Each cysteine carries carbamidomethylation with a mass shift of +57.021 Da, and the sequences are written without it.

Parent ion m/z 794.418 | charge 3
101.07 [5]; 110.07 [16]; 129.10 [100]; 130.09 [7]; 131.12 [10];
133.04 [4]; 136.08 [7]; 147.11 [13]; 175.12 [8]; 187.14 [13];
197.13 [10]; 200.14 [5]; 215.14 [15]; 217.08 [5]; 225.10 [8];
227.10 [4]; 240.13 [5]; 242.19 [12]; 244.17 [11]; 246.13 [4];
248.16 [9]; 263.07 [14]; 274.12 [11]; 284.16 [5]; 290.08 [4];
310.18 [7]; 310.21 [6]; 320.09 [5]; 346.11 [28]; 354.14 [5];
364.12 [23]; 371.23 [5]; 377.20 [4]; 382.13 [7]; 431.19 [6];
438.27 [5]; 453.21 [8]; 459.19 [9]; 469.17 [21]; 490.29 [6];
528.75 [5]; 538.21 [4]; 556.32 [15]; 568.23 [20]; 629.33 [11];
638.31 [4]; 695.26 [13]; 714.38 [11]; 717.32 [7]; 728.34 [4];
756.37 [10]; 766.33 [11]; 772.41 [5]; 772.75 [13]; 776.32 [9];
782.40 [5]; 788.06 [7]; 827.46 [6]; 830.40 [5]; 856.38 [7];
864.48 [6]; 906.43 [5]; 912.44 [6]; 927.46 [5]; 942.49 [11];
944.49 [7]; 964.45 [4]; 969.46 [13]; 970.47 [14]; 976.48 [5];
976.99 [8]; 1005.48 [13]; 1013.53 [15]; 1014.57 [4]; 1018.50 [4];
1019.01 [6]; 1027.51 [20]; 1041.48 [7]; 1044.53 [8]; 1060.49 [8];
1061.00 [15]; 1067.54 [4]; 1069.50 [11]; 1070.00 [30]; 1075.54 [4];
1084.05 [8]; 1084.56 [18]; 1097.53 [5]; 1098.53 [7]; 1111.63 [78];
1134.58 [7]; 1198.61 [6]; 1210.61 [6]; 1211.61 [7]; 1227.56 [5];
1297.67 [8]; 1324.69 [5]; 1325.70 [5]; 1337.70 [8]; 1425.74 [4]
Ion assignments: 147.11 = y1; 248.16 = y2; 377.20 = y3; 490.29 = y4; 714.38 = y6; 827.46 = y7; 942.49 = y8; 1013.53 = y9; 1084.56 = y10; 1337.70 = y13; 1027.51 = y19^2+; 1084.05 = y20^2+; 1134.58 = y21^2+; 215.14 = b2; 1044.53 = b9; 1198.61 = b11; 1297.67 = b12; 1067.54 = b20^2+; 129.10 = y1-H2O; 130.09 = y1-NH3; 1018.50 = y19-H2O^2+; 1019.01 = y19-NH3^2+; 1075.54 = y20-NH3^2+; 197.13 = b2-H2O; 310.21 = b3-H2O; 187.14 = a2; 453.21 = int(DIAH(+15.99)); 110.07 = immonium H; 136.08 = immonium Y
Likeliest peptide: LTLYDIAH(+15.99)TPGVAADLSHIETK
Estimated confidence: 0.60
Lower-ranked matches: LTLYDIAHTP(+15.99)GVAADLSHIETK (confidence 0.10); none of these (confidence 0.30)
Same sequence; the site is what is uncertain.
Observed mass: 2380.232 Da

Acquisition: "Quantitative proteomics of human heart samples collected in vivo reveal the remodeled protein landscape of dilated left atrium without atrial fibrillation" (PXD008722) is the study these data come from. The sample material stems from Homo sapiens. Conditions of this sample: material: right atrium biopsy; clinical group: mitral valve regurgitation; fraction: 4. Enzymatic digestion was performed using trypsin. Tandem mass spectra were obtained on Q Exactive by means of HCD fragmentation.